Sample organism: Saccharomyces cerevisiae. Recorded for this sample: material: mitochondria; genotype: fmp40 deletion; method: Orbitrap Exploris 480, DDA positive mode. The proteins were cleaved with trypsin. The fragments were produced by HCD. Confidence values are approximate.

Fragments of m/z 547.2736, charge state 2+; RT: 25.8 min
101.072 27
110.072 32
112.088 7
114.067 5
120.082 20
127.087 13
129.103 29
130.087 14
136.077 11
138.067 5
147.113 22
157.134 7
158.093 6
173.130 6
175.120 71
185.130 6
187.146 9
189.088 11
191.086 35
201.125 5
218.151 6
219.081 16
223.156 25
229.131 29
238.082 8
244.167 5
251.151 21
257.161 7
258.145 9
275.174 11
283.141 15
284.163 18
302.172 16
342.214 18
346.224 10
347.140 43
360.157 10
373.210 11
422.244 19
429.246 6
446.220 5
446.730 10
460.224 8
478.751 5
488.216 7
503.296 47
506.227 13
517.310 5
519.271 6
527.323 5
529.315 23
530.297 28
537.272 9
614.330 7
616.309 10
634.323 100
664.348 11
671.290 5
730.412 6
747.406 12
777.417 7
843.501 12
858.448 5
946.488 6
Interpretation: M(ox)AQIPN(deam)FQK
Certainty: confident
Mods: oxidation on M1 and deamidation on N6
Molecular formula: C48H76N12O15S
Precursor error: +4.8 ppm
Bonds covered: 7 of 8
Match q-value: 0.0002
Protein match: Rotenone-insensitive NADH-ubiquinone oxidoreductase, mitochondrial (NDI1, P32340)
Protein's organism: Saccharomyces cerevisiae
Precursor neutral mass: 1092.533 Da
Order not fixed by the main ion series: M1-A2
Fragment annotation: 147.11 y1, 275.17 y2, 422.24 y3, 537.27 y4, 634.32 y5, 747.41 y6, 219.08 b2, 347.14 b3, 460.22 b4, 129.10 y1-18, 130.09 y1-17, 257.16 y2-18, 258.15 y2-17, 858.45 y7-17, 283.14 b3-64, 191.09 a2, 360.16 internal-PN(deam)F, 488.22 internal-PN(deam)FQ, 101.07 immonium Q, 120.08 immonium F